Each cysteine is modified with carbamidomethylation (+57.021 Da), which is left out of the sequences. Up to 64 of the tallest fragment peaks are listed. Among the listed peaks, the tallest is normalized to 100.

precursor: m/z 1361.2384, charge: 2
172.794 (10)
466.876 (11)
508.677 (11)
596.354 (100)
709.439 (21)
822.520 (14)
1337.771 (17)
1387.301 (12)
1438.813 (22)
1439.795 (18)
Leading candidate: GFLGQPQLEEALTGMDLVIIPAGVPR
Conf.: 60%
Precursor neutral mass: 2720.462 Da
Annotated peaks: [(596.35, "y6"), (1438.81, "y14"), (709.44, "y7"), (1337.77, "y13"), (822.52, "y8")]

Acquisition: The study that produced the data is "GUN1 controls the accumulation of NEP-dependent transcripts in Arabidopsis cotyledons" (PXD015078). Sample organism: Arabidopsis thaliana. The sample: strain: Col-0; genotype: wild type; material: seedlings (cotyledons); treatment: lincomycin; time: 6 days after sowing; extract: soluble protein fraction. The digesting enzyme was trypsin. Spectrometer: Q Exactive.